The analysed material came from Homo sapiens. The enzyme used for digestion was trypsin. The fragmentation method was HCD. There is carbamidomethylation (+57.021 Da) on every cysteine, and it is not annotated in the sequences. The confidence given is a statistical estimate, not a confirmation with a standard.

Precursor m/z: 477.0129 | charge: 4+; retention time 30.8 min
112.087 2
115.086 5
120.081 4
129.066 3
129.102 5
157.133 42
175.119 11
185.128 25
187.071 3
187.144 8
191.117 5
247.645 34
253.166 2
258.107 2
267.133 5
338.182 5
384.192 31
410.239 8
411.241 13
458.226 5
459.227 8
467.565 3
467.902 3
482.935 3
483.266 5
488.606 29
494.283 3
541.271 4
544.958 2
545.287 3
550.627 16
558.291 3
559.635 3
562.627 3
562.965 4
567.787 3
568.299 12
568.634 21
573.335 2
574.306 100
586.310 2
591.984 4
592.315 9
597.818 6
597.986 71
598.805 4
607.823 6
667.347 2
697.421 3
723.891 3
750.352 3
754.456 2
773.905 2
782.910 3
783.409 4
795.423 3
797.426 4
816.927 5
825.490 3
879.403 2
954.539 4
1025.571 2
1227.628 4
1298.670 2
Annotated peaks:
- 574.306: y15+++
- 597.986: y16+++
- 157.133: a2+
- 247.645: y3++
- 384.192: y6++
- 488.606: y12+++
- 185.128: b2+
- 550.627: y14+++
- 175.119: y1+
- 597.818: y10++
- 338.182: y2+
- 816.927: y14-NH3++
- 541.271: y9++
- 750.352: y6-NH3+
- 129.066: int(AG)
- 723.891: y12-NH3++
- 187.071: int(GE)
- 494.283: y3+
- 258.107: int(AGE)
- 112.087: immonium R-NH3
- 667.347: y11-NH3++
Putative peptide: LAAGELRLGKEGTDRYR
Reliability: 99%
Next best: none
Mods: none
Chemical formula: C81H137N27O26
Backbone bonds with an ion: 10 of 16
From protein: Immunoglobulin superfamily member 8 (IGSF8, Q969P0)
Protein positions: 238-254
Organism: Homo sapiens
Measured neutral mass: 1904.022 Da
Residues whose order the peaks leave open: G4-E5, L6-R7, G9-E11, G12-D14